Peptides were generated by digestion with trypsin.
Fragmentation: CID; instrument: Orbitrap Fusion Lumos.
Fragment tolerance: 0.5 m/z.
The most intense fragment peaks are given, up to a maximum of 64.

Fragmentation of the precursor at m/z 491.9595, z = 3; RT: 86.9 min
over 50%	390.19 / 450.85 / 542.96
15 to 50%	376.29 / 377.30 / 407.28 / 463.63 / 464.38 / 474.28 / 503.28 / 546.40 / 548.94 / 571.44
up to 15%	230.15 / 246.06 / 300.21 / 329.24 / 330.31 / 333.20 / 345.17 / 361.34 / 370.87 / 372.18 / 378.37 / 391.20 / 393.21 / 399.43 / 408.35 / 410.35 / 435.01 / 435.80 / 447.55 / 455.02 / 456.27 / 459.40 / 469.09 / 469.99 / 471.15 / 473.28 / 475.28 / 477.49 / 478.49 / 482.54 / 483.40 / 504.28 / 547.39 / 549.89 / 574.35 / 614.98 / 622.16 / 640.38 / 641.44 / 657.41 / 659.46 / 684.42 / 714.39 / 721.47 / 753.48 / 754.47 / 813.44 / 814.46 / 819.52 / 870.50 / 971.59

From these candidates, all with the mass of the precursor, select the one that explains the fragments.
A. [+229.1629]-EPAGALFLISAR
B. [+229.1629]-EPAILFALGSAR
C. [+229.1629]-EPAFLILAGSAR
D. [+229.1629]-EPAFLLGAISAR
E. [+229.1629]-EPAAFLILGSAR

Option B.

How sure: 0.99
Peak identities:
y2+	246.06
y3+	333.20
y4+	390.19
y5+	503.28
y6+	574.35
y7+	721.47
y7++	361.34
y9++	474.28
b4+	640.38
b5+	753.48
b6++	450.85
b7+	971.59
b8++	542.96
b9++	571.44
b10++	614.98
y4-H2O+	372.18
y4+ M+1	391.20
y5+ M+1	504.28
b5+ M+1	754.47